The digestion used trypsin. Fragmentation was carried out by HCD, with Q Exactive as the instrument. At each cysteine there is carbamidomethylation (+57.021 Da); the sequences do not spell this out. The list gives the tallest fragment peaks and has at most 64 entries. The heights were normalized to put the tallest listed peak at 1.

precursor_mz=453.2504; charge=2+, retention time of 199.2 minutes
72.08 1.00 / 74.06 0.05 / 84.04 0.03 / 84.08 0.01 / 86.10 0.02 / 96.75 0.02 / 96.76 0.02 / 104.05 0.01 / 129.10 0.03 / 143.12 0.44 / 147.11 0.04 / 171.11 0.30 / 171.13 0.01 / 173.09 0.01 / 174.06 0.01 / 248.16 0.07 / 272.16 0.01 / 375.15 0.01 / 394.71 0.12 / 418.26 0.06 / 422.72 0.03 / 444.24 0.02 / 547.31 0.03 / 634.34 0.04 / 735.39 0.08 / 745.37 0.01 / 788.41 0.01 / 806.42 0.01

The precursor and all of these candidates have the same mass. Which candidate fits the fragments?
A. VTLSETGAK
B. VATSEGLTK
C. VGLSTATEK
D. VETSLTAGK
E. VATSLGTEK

Answer: B, VATSEGLTK.

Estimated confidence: 99%
Matched peaks: imm V (72.08), imm T (74.06), imm E-H2O (84.04), imm K-NH3 (84.08), imm L/I (86.10), y1-H2O (129.10), a2 (143.12), y1 (147.11), b2 (171.11), AT internal (173.09), y2 (248.16), b3 (272.16), TSEG internal (375.15), y8-H2O++ (394.71), y4 (418.26), precursor-H2O++ (444.24), y5 (547.31), y6 (634.34), y7 (735.39), y8-H2O (788.41), y8 (806.42)